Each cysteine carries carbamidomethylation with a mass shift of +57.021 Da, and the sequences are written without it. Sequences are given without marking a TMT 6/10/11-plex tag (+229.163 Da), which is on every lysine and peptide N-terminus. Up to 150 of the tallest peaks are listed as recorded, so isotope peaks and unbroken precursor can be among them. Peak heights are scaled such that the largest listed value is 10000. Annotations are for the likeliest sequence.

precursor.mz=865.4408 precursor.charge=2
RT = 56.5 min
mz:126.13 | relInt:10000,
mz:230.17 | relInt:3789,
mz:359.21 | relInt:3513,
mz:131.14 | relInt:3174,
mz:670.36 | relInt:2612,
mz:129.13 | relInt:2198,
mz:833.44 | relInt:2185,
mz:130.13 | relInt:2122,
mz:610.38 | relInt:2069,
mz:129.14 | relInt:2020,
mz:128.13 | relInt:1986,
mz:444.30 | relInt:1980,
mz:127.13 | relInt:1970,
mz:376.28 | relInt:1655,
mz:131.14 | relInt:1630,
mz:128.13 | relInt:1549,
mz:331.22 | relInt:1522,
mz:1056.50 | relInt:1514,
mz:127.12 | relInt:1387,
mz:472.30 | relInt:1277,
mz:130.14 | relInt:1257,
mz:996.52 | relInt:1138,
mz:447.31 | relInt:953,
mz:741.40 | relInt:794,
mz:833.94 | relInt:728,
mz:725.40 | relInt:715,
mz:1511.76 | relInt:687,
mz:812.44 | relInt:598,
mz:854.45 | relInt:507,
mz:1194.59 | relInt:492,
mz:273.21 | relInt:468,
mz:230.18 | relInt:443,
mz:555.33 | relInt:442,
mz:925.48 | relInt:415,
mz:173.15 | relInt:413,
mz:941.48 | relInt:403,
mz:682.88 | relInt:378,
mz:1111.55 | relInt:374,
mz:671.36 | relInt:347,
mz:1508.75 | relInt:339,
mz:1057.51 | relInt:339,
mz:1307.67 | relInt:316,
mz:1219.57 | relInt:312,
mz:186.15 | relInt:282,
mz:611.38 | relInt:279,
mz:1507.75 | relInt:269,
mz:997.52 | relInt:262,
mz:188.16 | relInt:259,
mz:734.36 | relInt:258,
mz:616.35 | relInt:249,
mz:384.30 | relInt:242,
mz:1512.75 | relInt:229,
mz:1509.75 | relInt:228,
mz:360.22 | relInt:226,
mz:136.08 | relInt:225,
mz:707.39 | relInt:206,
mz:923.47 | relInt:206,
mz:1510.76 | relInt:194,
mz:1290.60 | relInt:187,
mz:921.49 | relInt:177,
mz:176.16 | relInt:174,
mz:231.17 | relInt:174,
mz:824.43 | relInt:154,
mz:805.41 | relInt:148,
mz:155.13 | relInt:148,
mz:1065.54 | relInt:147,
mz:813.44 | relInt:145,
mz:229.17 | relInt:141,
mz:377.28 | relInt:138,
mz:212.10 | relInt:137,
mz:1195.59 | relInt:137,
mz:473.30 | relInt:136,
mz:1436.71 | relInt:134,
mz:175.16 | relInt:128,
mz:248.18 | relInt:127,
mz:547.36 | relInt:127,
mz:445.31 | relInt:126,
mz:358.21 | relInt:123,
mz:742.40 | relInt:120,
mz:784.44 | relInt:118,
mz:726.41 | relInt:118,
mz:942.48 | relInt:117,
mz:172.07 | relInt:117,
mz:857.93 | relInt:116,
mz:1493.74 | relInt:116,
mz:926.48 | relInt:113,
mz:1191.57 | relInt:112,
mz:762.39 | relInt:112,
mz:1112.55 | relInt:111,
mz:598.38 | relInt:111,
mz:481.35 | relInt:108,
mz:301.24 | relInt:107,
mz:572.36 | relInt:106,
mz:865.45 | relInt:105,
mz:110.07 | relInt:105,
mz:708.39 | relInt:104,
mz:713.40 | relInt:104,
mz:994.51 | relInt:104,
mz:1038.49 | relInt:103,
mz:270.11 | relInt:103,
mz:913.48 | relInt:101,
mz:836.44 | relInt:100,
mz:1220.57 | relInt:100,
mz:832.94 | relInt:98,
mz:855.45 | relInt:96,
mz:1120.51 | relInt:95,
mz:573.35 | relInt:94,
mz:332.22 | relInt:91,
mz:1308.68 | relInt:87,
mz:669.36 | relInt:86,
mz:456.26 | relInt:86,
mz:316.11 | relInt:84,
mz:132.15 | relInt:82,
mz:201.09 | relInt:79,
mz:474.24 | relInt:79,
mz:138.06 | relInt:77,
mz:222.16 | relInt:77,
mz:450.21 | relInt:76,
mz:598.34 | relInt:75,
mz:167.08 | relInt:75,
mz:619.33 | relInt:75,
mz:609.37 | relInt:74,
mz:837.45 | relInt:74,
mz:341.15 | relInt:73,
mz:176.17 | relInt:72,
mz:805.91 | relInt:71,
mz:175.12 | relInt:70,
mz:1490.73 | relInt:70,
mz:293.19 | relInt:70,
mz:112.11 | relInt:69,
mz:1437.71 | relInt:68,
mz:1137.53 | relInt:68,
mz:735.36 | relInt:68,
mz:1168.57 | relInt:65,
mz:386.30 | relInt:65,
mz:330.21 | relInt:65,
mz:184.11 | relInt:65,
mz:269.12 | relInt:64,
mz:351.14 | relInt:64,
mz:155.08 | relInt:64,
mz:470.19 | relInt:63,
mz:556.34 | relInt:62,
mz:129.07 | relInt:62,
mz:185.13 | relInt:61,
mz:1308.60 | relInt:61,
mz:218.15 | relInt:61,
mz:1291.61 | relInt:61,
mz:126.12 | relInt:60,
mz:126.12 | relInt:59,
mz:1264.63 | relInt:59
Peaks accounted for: 376.28 = y1 +K, 447.31 = y2 +A, 610.38 = y3 +Y, 725.40 = y4 +D, 854.45 = y5 +E, 925.48 = y6 +A, 996.52 = y7 +A, 1111.55 = y8 +D, 359.21 = b1 +E, 472.30 = b2 +I, 619.33 = b3 +M[Oxidation], 734.36 = b4 +D, 1120.51 = b8, 707.39 = y4-H2O, 836.44 = y5-H2O, 1194.59 = y9-CH4SO, 1307.67 = y10-CH4SO, 555.33 = b3-CH4SO, 670.36 = b4-CH4SO, 741.40 = b5-CH4SO, 812.44 = b6-CH4SO, 941.48 = b7-CH4SO, 1056.50 = b8-CH4SO, 1219.57 = b9-CH4SO, 1290.60 = b10-CH4SO, 331.22 = a1, 444.30 = a2, 833.44 = precursor-CH4SO(2+), 201.09 = int. AE, 316.11 = int. AED, 136.08 = Y immonium, 230.17 = intact tag, 126.12 = tag reporter, 126.12 = tag reporter, 126.13 = tag reporter, 127.12 = tag reporter, 127.13 = tag reporter, 128.13 = tag reporter, 128.13 = tag reporter, 129.13 = tag reporter, 129.14 = tag reporter, 130.13 = tag reporter, 130.14 = tag reporter, 131.14 = tag reporter, 131.14 = tag reporter, 132.15 = tag reporter 13C, 231.17 = intact tag 13C, 332.22 = a1 13C, 360.22 = b1 13C, 377.28 = y1 13C, 445.31 = a2 13C, 473.30 = b2 13C, 556.34 = b3-CH4SO 13C, 611.38 = y3 13C, 671.36 = b4-CH4SO 13C, 708.39 = y4-H2O 13C, 726.41 = y4 13C, 735.36 = b4 13C, 742.40 = b5-CH4SO 13C, 813.44 = b6-CH4SO 13C, 833.94 = precursor-CH4SO(2+) 13C, 855.45 = y5 13C, 926.48 = y6 13C, 942.48 = b7-CH4SO 13C, 997.52 = y7 13C, 1057.51 = b8-CH4SO 13C, 1112.55 = y8 13C, 1195.59 = y9-CH4SO 13C, 1220.57 = b9-CH4SO 13C, 1291.61 = b10-CH4SO 13C, 1308.68 = y10-CH4SO 13C
Possible peptides:
- EIM[Oxidation]DAAEDYAK (confidence 99%)
Modifications: oxidation on M3 | Precursor mass error: +1.4 ppm | Share of listed intensity explained: 85% | From protein: Aspartate--tRNA ligase, cytoplasmic (DARS1, P14868) | Residues: 16-26 | Species: Homo sapiens | Measured neutral mass: 1728.867 Da | Order not shown by the fragments: none

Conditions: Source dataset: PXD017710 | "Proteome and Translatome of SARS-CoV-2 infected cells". Source organism: Homo sapiens. Conditions of this sample: run type: fraction series; material: cells; fraction: 2. Protein cleavage by trypsin. These are HCD spectra acquired on Q Exactive HF.